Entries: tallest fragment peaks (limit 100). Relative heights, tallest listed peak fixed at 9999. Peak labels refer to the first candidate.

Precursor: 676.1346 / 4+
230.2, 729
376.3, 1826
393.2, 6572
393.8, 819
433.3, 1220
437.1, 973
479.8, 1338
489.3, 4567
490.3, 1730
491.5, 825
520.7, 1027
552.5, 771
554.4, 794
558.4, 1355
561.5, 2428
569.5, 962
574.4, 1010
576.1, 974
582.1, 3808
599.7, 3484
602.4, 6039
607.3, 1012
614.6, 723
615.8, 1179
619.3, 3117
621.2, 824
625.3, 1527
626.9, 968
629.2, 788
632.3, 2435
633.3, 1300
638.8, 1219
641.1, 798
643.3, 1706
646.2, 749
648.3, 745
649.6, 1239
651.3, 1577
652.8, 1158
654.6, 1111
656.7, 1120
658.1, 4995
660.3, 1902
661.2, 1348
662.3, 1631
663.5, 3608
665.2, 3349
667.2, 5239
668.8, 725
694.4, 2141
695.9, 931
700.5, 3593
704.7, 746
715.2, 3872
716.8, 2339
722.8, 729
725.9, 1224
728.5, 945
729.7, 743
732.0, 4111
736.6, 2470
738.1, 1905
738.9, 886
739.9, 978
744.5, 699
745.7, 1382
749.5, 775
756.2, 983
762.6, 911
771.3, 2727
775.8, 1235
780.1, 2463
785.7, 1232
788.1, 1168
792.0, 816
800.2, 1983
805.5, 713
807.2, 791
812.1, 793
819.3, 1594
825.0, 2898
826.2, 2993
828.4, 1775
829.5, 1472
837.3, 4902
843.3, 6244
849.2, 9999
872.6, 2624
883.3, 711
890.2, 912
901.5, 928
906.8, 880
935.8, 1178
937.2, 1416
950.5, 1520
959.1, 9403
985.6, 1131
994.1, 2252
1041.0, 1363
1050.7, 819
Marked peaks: 736.6: y(11)(2+) | 780.1: y(12)(2+) +S | 837.3: y(13)(2+) +N | 872.6: y(14)(2+) +A | 582.1: y(14)(3+) | 937.2: y(15)(2+) +E | 994.1: y(16)(2+) +N | 1050.7: y(17)(2+) +I | 489.3: b(2) +[+229.1629]-C[+57.0215]V | 602.4: b(3) +I | 722.8: b(11)(2+) | 901.5: b(12)(2+) +K[+229.1629] | 959.1: b(13)(2+) +D | 843.3: b(19)(3+) | 574.4: a(3) | 490.3: b(2) iso1
Call: [+229.1629]-C[+57.0215]VIINEANSLTK[+229.1629]DAQAALRR
Probability: 99%
Molecular formula: C109[13C]8H203N33[15N]2O35S | Monoisotopic mass: 2700.5111 Da | Precursor error: -0.7 ppm | Share of listed intensity explained: 26% | From protein: Replication factor C subunit 5 (RFC5, P38251) | Location: 137-156 | Measured neutral mass: 2700.509 Da

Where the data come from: Sample from Saccharomyces cerevisiae. Yeast proteome changes during the heat shock response were quantified with TMT 2-plex labelling to assess the precision of peptide-level quantitation using multinotch MS3. Each labelled mix combines two conditions, was fractionated by basic-pH reversed-phase chromatography, and was analysed as a series of fractions; three such experiments were run. The sample: run type: fraction series; method: TMT 2-plex, multinotch SPS-MS3, Orbitrap Fusion; fraction: super-fraction 11. MS2 resolution: low (0.5 m/z tolerance).